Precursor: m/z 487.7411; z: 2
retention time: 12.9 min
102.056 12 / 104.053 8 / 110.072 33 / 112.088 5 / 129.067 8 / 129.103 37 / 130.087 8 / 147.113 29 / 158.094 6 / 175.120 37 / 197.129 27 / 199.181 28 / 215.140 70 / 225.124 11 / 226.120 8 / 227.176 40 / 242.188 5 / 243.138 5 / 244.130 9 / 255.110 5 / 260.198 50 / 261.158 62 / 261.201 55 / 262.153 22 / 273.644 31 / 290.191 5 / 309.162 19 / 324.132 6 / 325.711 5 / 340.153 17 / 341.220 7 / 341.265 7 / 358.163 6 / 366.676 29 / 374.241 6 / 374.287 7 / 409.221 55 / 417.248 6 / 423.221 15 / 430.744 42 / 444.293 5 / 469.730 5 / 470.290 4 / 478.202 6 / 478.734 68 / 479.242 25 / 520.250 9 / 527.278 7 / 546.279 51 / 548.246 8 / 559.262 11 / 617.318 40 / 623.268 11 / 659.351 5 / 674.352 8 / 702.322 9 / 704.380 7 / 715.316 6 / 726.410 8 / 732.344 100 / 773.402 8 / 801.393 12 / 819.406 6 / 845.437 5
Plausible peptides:
1. EIDAHFSR 99%
Calculated monoisotopic mass: 973.4617 Da | Explained intensity: 52% | Bond coverage: 7 of 7 | Organism: Nitratidesulfovibrio vulgaris | Precursor neutral mass: 973.468 Da
Explained peaks: y1 (175.120) | y2 (262.153) | y3 (409.221) | y4 (546.279) | y4^2+ (273.644) | y5 (617.318) | y5^2+ (309.162) | y6 (732.344) | y6^2+ (366.676) | y7 (845.437) | y7^2+ (423.221) | b2 (243.138) | b3 (358.163) | y1-17 (158.094) | y6-17 (715.316) | b2-18 (225.124) | b3-18 (340.153) | b5-18 (548.246) | a1 (102.056) | a2 (215.140) | prec-18^2+ (478.734) | internal DAH (324.132) | imm. H (110.072) | imm. R-17 (112.088)

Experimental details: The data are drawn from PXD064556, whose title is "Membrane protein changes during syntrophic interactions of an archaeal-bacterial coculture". The study covers Nitratidesulfovibrio vulgaris str. Hildenborough and Methanococcus maripaludis S2. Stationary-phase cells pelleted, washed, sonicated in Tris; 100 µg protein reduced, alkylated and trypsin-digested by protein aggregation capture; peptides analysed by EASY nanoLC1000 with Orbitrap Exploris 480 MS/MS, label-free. Recorded for this sample: material: whole cells; medium: CCMA medium, anaerobic, 37 °C; time: stationary phase. Digest: trypsin. The spectra come from Orbitrap Exploris 480, and fragmentation was by HCD.